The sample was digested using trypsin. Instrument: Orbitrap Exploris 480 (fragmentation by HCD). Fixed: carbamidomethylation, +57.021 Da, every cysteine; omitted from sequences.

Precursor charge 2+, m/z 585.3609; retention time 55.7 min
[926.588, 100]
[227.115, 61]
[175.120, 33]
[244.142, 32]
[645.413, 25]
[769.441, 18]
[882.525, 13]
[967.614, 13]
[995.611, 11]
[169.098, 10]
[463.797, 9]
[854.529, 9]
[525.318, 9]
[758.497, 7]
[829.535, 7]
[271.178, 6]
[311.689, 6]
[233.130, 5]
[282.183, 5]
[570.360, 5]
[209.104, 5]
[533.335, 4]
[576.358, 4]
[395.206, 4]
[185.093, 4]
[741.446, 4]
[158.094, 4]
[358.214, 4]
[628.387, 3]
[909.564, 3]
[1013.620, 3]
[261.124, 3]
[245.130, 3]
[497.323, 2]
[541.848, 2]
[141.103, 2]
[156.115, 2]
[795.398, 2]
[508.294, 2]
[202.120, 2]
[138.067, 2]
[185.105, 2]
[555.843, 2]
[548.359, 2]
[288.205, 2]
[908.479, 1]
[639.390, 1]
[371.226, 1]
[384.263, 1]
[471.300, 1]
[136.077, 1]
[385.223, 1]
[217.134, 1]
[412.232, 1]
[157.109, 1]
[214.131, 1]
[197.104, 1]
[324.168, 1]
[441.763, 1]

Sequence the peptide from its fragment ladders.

Precursor: m/z 585.3609; charge: 2+; neutral mass: 1168.707 Da.

y series, reading in from the C-terminus, initial value water plus a proton (19.018):
y1 175.120: +156.102 = R
y2 288.205: +113.085 = L/I
y4 548.359: +260.154 = tentatively F + L/I, order unknown
y5 645.413: +97.054 = P
y6 758.497: +113.084 = L/I
y7 829.535: +71.038 = A
y8 926.588: +97.053 = P
Subtracting the last y ion from MH+: 243.13 = tentatively D + K, or R + S, order unknown

b-ion series, N-terminus onward, starting at 1.007 (a proton):
b2 244.142: +243.135 = tentatively D + K, or R + S, order unknown
b4 412.232: +168.090 = tentatively A + P, order unknown
b5 525.318: +113.086 = L/I
b7 769.441: +244.123 = tentatively F + P, or L/I + M, order unknown
b8 882.525: +113.084 = L/I
b9 995.611: +113.086 = L/I
The gap from the last b ion to the whole peptide (MH+, less water) is 156.09, which corresponds to R

The complement of y 548.359 lies 147.08 from b 769.441: F

That gives <243.135>PALPFLLR; these steps do not settle the rest. Each L may be isoleucine.

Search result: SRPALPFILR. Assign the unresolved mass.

The gap of 243.135 is SR, calculated 243.133.
The whole peptide comes to 1168.708 Da, against 1168.707 measured.

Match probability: 99%
Assigned peaks: 141.103: int. PA-CO; 157.109: y1-H2O; 158.094: y1-NH3; 169.098: int. PA; 175.120: y1; 217.134: int. PF-CO; 227.115: b2-NH3; 244.142: b2; 245.130: int. PF; 271.178: y2-NH3; 282.183: int. PAL; 288.205: y2; 311.689: b6^2+; 324.168: b3-NH3; 358.214: int. LPF; 384.263: y3-NH3; 385.223: b7^2+; 395.206: b4-NH3; 412.232: b4; 441.763: b8^2+; 463.797: y8^2+; 471.300: int. LPFI; 497.323: a5; 508.294: b5-NH3; 525.318: b5; 533.335: y9-NH3^2+; 541.848: y9^2+; 548.359: y4; 576.358: p-H2O^2+; 628.387: y5-NH3; 639.390: int. PALPFI; 645.413: y5; 741.446: a7; 758.497: y6; 769.441: b7; 829.535: y7; 854.529: a8; 882.525: b8; 909.564: y8-NH3; 926.588: y8; 967.614: a9; 995.611: b9